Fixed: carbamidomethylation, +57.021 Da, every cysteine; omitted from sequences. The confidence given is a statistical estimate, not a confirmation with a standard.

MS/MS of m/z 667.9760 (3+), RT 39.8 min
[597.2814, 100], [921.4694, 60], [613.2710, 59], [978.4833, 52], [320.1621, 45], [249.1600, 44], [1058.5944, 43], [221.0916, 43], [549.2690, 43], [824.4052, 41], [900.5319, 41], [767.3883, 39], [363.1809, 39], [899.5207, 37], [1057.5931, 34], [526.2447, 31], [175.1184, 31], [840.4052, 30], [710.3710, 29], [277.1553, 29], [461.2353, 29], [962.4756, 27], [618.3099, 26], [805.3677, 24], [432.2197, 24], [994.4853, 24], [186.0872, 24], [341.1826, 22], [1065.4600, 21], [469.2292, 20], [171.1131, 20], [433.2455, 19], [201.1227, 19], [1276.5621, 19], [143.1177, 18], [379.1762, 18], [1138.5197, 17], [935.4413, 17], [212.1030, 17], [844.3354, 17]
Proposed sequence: YGVLGQETCGP(+15.99)GGIAYGMR (secure)
Modifications: oxidation on P11 | Elemental formula: C85H132N24O28S2 | Theoretical neutral mass: 2000.9084 Da | Precursor error: -1.1 ppm | Intensity explained: 39% | Precursor neutral mass: 2000.906 Da
Fragment ions:
  175.1184 y1
  221.0916 b2
  320.1621 b3
  341.1826 P(+15.99)GGI internal
  363.1809 y3
  433.2455 b4
  469.2292 y9²⁺
  526.2447 y4
  597.2814 y5
  710.3710 y6
  767.3883 y7
  824.4052 y8
  994.4853 y10
  1065.4600 b10

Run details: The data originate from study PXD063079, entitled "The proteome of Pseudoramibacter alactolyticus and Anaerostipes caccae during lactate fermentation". The study covers Anaerostipes caccae and Pseudoramibacter alactolyticus. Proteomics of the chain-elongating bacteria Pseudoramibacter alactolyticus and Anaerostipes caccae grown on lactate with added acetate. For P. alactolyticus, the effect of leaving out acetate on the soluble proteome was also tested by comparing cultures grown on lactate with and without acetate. Recorded for this sample: material: cells; time: mid-exponential phase. Cleavage enzyme: trypsin. Data were collected with HCD fragmentation on Q Exactive.